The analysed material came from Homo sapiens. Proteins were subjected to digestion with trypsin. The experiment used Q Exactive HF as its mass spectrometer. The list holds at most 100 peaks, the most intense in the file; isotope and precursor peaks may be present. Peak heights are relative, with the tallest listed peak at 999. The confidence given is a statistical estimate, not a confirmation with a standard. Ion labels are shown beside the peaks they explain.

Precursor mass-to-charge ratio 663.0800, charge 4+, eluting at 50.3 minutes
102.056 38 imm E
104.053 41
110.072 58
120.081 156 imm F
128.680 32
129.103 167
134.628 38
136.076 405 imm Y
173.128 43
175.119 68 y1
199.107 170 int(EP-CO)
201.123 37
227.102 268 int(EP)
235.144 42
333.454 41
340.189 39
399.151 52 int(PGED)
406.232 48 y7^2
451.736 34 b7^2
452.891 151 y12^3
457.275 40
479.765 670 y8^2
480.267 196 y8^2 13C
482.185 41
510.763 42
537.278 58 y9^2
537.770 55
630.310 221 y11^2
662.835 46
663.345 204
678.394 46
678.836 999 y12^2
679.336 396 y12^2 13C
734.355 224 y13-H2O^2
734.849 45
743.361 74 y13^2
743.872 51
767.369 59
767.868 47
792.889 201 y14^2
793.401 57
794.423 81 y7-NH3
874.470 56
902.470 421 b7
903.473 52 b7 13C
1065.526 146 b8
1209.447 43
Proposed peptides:
* LIRDFQEYVEPGEDFPASPQRR 0.90
Molecular formula: C118H177N33O37
Theoretical neutral mass: 2648.2983 Da
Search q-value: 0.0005
Taxon: Homo sapiens
Neutral mass: 2648.291 Da
Residues whose order the peaks leave open: L1-E7, G12-E13, P16-R21